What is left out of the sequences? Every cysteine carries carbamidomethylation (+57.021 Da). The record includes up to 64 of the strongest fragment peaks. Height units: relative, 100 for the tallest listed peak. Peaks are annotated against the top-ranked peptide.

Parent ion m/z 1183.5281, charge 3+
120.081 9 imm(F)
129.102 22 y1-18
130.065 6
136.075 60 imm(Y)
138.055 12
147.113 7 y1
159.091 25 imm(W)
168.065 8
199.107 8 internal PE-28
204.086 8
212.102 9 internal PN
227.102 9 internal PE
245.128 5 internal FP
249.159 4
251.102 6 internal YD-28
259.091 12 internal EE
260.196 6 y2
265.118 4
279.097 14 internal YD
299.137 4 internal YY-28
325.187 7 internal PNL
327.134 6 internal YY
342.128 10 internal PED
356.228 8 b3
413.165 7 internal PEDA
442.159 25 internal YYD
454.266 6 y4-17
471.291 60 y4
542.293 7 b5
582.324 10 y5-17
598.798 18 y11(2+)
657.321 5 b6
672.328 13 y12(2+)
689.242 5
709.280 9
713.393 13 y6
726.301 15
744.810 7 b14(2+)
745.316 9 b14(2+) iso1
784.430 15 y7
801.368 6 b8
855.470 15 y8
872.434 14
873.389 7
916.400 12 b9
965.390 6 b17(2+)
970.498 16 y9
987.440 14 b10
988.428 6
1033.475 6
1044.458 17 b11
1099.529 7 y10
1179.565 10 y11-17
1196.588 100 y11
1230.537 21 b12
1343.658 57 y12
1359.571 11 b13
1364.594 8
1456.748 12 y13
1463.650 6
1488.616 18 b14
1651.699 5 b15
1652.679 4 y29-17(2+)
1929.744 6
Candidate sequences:
#1 KVQADDGSDAGWEEYYDYIFPEDAANQPNLK, confident, 99%
Monoisotopic mass: 3547.5692 Da
Error: -1.9 ppm
Intensity explained: 86%
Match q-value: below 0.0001
Protein: Crooked neck-like protein 1 (Crnkl1, P63154)
Observed mass: 3547.562 Da

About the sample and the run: The material is from Mus musculus. The sample: material: male germ cells; fraction: fraction 1. The enzyme used for digestion was trypsin. Fragment spectra were generated by HCD and measured on Q Exactive HF.